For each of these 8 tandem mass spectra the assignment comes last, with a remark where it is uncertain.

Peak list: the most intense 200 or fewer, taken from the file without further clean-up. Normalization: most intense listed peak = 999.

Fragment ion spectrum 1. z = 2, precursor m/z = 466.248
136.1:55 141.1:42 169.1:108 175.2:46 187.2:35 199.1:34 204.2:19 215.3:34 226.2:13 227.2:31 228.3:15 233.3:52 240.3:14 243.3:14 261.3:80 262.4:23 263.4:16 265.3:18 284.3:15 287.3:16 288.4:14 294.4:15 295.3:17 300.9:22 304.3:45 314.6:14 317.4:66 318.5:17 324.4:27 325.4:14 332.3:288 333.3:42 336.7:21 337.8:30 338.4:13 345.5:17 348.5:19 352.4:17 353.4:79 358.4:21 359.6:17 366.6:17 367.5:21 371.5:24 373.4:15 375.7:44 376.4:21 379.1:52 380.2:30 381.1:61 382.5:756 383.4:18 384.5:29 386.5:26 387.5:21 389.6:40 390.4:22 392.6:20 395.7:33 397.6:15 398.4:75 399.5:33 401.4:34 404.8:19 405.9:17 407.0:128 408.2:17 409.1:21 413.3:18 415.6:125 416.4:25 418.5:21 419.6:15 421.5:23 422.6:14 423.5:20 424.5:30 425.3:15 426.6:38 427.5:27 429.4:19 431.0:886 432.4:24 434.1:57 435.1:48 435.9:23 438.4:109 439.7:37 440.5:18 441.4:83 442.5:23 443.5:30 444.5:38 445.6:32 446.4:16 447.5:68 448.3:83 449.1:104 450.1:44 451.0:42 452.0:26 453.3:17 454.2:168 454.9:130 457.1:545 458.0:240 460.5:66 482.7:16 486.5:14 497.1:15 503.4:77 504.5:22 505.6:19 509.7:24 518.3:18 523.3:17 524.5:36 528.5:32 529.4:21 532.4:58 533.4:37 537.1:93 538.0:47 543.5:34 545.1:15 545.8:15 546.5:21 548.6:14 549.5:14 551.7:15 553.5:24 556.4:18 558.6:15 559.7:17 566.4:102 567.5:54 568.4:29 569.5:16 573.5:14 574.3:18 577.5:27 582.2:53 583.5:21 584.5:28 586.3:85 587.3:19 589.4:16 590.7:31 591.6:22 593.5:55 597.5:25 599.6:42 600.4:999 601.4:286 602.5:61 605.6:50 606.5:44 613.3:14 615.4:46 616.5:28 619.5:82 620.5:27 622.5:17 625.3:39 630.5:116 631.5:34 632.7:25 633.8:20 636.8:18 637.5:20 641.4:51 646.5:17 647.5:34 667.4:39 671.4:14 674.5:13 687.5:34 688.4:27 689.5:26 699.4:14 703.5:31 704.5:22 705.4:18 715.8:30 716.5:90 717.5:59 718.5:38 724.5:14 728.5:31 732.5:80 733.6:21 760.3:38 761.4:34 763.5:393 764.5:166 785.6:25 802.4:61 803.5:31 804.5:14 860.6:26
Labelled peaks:
y6	600.4
y8(2+)	431.0
y7(2+)	382.5
precursor-18(2+)	457.1
y7	763.5
b3	332.3
y6 isotope	601.4
y7 isotope	764.5
b2	169.1
y3	317.4
immonium Y	136.1
b6	615.4
Ranking:
1) APYPGELGK 0.70
Neutral mass: 930.481 Da

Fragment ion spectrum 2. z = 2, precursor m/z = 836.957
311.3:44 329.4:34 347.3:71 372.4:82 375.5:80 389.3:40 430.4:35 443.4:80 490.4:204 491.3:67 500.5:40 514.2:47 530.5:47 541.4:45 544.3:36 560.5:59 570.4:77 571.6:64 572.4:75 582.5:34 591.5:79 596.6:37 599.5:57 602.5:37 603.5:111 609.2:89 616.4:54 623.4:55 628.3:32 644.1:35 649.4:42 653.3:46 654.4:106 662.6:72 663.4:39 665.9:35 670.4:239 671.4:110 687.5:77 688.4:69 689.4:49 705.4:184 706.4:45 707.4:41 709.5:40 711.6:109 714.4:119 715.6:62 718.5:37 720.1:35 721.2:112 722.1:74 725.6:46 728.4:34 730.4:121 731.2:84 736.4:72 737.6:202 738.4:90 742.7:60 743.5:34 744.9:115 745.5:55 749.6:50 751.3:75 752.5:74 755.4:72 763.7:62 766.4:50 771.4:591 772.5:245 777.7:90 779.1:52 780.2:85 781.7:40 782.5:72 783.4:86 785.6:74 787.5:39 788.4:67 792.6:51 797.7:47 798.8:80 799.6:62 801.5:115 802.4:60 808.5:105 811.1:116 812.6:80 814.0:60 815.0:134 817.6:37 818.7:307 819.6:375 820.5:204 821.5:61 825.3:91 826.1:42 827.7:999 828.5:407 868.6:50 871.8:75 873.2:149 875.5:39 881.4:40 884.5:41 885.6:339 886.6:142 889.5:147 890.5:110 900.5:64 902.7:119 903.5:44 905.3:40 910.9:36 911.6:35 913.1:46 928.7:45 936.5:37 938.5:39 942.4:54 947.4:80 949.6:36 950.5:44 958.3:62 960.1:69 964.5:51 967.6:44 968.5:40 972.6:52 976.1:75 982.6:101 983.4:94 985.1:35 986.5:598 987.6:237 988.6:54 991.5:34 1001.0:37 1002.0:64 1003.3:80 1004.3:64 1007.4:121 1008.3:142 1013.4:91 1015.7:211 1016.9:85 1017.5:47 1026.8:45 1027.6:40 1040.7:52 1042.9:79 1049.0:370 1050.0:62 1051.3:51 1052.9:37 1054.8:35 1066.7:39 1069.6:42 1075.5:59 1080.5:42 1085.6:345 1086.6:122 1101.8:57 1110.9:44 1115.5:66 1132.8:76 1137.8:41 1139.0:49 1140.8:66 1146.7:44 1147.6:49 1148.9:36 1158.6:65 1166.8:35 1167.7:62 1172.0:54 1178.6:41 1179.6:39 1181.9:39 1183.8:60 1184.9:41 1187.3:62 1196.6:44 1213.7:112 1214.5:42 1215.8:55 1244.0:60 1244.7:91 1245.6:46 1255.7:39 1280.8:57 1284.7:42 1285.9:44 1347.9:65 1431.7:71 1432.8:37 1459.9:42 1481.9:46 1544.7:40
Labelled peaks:
precursor-18(2+)	827.7
y9	986.5
y7	771.4
y10	1085.6
y8	885.6
y7 isotope	772.5
b6-17	670.4
y9 isotope	987.6
y4	490.4
y8 isotope	886.6
y10 isotope	1086.6
y11	1213.7
y5	603.5
b6-17 isotope	671.4
b9-17	982.6
y3	375.5
y8(2+) or b4-17	443.4
b5-18	570.4
b6	687.5
y4 isotope	491.3
b7	788.4
b11	1183.8
y11 isotope	1214.5
b11 isotope	1184.9
b3	389.3
Ranking:
1) QLFAQVTNPAIDSIR 0.95
Theoretical neutral mass: 1671.8944 Da | Neutral mass: 1671.899 Da

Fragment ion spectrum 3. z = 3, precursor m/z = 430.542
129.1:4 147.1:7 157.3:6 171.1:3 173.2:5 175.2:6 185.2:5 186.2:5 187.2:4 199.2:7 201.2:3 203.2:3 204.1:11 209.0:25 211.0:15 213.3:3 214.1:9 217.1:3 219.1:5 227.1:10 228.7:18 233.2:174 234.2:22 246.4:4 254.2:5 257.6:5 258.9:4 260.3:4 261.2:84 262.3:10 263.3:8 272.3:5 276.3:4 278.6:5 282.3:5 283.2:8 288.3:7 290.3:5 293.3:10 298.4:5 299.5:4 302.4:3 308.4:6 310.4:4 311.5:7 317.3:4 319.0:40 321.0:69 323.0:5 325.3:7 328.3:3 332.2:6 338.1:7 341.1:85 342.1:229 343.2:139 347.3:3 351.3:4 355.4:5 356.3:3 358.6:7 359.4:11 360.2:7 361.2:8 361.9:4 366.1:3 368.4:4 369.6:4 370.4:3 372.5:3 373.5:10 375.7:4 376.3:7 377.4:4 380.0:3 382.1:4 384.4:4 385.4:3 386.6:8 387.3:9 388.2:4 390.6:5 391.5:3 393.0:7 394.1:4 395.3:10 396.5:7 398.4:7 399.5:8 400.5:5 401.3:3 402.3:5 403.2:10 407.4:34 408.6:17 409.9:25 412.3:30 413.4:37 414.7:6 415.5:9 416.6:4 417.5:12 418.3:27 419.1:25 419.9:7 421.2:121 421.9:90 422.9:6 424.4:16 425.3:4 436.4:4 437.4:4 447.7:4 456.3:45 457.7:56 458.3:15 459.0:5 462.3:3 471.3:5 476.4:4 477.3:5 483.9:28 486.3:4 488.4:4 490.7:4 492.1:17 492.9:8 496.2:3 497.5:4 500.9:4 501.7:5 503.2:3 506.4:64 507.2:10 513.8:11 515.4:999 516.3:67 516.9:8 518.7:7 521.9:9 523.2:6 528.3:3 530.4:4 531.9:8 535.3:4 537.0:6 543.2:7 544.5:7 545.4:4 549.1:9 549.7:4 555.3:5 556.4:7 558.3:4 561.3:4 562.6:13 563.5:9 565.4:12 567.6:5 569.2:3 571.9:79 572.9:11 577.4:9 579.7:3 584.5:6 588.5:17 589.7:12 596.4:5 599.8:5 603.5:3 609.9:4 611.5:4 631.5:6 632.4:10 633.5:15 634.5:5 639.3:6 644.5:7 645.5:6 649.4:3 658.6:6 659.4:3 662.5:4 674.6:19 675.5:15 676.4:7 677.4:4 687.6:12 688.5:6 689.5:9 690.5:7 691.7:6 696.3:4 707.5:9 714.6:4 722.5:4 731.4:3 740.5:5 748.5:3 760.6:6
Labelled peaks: -
Ranking: no peptide assigned
Neutral mass: 1288.604 Da

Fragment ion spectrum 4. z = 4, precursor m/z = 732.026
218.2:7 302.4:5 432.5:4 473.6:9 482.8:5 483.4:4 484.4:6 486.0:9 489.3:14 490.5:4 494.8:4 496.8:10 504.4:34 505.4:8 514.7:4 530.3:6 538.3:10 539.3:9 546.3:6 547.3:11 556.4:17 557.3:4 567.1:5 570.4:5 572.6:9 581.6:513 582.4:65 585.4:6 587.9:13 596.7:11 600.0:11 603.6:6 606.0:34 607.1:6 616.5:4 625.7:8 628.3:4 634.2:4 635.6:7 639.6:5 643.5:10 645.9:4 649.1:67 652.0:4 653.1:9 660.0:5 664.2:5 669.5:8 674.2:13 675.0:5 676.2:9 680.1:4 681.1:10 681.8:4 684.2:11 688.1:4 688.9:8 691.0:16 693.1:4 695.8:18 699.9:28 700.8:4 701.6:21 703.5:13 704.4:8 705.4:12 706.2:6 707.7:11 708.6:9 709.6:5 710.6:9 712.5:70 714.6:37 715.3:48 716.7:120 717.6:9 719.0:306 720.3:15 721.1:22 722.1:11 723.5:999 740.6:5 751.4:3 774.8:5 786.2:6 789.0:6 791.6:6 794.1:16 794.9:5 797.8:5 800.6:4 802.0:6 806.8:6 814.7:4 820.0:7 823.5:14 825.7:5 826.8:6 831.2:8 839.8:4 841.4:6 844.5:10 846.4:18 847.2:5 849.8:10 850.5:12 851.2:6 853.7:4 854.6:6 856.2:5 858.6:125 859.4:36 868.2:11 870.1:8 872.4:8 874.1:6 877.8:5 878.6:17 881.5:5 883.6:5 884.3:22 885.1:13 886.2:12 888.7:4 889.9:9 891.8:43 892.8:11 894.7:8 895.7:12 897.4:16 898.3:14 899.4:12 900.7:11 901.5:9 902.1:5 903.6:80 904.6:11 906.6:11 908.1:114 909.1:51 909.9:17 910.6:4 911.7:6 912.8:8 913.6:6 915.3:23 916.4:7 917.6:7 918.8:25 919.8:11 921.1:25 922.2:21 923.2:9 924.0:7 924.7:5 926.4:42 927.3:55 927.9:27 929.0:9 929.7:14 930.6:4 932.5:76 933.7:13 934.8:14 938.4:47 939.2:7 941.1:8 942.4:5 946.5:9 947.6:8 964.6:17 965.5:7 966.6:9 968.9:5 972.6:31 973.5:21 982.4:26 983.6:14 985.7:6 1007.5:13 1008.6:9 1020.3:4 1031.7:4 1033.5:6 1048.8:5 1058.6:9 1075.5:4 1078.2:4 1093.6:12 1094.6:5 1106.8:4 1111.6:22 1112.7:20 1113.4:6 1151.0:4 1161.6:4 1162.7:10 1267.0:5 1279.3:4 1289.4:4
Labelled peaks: -
Ranking: unassigned
Neutral mass: 2924.075 Da

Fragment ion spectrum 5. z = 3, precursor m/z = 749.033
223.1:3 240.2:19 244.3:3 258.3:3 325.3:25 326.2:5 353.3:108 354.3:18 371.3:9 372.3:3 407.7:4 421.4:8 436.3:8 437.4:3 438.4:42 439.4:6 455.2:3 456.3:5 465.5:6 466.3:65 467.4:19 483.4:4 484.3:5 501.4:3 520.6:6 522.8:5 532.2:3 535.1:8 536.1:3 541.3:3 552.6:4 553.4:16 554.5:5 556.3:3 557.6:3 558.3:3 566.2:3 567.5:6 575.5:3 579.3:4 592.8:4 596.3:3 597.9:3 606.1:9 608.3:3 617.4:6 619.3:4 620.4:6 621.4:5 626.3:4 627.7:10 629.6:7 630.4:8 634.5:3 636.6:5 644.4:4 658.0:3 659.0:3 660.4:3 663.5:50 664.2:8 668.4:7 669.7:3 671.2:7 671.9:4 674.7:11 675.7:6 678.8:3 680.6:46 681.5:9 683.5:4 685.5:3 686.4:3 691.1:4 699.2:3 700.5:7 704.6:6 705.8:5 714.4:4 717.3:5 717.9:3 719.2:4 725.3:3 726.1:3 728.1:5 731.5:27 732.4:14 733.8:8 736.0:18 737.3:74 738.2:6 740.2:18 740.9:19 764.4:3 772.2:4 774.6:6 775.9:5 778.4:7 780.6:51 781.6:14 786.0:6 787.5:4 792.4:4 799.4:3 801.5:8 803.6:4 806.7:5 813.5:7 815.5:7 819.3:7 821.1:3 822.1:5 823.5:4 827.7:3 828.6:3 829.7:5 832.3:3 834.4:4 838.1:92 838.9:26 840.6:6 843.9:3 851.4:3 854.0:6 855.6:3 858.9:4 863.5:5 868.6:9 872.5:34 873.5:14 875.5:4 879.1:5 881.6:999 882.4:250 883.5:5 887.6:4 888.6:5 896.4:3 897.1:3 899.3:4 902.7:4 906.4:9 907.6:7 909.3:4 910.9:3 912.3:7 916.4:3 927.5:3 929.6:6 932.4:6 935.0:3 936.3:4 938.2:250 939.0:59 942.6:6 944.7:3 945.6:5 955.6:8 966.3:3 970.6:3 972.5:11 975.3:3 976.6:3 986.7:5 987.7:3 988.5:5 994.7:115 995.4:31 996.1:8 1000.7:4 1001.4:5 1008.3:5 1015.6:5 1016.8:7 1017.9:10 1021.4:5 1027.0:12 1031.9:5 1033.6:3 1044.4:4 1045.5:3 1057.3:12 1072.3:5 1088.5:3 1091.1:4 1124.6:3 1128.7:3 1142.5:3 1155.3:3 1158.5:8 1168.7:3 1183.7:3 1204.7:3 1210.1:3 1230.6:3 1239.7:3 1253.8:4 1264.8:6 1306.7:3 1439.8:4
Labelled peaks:
y16(2+)	881.6
y17(2+)	938.2
y18(2+)	994.7
b3-18	353.3
y15(2+)	838.1
b4-18	466.3
y14(2+)	780.6
y18(3+)	663.5
y12(2+)	680.6
y16-18(2+)	872.5
b4-18 isotope	467.4
b3-18 isotope	354.3
Ranking:
1) EQLISDAETTITHIQEDSSK 0.90
Theoretical neutral mass: 2244.0758 Da | Neutral mass: 2244.077 Da

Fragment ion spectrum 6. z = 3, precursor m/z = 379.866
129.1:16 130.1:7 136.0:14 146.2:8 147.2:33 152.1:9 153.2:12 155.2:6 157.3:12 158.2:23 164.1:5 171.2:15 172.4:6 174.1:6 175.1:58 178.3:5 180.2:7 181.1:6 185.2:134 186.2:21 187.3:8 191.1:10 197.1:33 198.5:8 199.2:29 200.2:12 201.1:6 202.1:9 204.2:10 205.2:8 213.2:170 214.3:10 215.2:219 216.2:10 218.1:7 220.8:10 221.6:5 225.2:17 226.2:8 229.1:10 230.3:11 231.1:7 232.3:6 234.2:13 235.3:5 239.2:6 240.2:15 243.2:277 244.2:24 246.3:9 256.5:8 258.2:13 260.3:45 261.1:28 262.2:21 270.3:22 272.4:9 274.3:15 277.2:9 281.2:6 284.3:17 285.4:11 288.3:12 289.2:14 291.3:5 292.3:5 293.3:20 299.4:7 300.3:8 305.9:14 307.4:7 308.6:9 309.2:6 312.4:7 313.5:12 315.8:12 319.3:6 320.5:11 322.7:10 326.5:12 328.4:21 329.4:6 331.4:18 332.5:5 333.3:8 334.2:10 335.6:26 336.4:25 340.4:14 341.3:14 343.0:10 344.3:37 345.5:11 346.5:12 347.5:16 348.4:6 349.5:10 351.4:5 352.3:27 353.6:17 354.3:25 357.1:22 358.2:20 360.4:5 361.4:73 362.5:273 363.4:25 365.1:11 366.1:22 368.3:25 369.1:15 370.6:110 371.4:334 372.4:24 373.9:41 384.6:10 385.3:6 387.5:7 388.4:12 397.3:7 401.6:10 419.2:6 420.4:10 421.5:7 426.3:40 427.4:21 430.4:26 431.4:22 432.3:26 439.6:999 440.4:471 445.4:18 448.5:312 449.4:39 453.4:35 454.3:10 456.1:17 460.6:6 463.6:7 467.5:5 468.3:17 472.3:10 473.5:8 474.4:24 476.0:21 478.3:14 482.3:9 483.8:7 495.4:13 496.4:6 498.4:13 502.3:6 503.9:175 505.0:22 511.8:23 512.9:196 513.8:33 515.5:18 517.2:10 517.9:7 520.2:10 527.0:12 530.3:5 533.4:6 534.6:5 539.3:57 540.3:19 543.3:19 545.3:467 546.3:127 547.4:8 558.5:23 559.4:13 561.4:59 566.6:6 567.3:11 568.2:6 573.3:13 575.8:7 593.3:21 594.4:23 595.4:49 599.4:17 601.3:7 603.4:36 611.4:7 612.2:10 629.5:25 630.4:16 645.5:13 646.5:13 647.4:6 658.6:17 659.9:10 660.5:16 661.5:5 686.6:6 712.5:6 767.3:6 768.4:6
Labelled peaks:
b3	371.4
y7(2+)	448.5
b2	243.2
a2	215.2
y8(2+)	512.9
y8-18(2+)	503.9
y1	175.1
y4	539.3
y3	426.3
b3 isotope	372.4
y4(2+)	270.3
y4 isotope	540.3
Ranking:
1) LEQPMINHR 0.75
Neutral mass: 1136.576 Da

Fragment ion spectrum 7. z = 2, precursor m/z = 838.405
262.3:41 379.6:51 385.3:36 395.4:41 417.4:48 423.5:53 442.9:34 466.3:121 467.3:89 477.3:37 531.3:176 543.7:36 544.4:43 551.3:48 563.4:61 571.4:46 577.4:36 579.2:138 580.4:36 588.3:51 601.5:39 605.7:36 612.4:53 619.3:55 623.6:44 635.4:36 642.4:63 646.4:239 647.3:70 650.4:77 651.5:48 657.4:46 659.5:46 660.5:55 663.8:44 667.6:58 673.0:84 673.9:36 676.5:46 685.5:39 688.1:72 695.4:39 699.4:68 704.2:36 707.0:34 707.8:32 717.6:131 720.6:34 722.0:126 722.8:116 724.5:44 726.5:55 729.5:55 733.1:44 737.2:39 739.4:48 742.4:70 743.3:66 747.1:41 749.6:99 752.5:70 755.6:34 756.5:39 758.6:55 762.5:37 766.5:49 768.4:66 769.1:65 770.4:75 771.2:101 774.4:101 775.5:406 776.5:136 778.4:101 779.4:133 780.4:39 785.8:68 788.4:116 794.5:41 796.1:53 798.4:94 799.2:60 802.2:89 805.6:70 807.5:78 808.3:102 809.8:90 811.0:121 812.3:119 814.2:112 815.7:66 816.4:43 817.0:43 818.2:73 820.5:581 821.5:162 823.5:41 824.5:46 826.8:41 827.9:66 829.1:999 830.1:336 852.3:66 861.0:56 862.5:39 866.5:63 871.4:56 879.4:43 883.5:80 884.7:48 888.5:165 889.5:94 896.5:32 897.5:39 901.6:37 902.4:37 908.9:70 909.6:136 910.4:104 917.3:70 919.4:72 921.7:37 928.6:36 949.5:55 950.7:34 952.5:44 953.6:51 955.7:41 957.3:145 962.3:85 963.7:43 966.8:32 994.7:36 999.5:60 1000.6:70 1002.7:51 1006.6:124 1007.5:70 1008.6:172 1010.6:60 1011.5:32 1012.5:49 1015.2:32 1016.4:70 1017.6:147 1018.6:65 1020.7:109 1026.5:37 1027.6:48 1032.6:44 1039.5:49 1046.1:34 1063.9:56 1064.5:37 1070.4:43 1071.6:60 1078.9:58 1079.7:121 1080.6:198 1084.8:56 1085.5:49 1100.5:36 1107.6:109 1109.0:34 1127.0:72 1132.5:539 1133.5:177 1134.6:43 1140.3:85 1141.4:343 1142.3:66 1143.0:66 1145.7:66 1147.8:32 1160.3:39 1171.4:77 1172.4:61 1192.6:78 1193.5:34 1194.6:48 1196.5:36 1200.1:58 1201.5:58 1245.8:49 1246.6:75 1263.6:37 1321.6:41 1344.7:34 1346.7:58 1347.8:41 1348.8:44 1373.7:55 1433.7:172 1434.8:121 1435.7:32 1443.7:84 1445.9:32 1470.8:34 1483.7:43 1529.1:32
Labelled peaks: -
Ranking: not identified
Neutral mass: 1674.795 Da

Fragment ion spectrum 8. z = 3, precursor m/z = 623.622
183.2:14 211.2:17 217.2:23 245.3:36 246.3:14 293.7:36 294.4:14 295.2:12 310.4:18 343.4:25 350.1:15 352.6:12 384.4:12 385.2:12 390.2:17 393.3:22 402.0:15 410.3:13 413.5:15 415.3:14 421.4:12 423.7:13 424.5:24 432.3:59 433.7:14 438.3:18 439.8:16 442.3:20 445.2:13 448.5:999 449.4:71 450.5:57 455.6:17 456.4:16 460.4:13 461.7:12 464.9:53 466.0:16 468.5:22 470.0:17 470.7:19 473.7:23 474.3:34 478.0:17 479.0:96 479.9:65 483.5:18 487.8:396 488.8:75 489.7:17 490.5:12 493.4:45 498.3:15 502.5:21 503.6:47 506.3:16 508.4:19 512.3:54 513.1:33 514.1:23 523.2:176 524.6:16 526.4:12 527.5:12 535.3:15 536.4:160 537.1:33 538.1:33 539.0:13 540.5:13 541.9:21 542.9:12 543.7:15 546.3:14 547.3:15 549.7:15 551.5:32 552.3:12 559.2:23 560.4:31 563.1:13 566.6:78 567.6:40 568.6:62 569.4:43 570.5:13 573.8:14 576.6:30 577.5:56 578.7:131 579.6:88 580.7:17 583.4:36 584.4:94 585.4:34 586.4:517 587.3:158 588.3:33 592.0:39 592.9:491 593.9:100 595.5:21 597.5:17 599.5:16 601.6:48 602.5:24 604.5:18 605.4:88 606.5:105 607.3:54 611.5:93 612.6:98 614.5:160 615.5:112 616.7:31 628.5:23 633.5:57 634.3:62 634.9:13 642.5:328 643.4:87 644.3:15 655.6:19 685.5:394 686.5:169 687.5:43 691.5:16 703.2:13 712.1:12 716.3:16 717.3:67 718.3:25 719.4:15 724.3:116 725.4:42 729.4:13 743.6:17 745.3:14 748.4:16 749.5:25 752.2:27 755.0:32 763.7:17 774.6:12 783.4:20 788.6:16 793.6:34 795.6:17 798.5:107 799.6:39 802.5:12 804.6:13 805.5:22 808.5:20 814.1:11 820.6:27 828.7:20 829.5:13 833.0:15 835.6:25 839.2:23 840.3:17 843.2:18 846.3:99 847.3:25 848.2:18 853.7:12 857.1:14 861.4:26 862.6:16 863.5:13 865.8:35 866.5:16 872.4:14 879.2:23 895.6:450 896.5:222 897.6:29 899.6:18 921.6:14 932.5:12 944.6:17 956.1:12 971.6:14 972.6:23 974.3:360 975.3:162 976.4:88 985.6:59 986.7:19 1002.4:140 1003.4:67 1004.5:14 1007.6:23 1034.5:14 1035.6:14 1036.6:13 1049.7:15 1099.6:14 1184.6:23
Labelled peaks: -
Ranking: not identified
Neutral mass: 1867.844 Da

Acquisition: Species listed for the study: Bathymodiolus thermophilus and Bathymodiolus azoricus. Sample details: material: gill tissue. Protein cleavage by trypsin. Expect fragment mass errors of up to 0.5 m/z.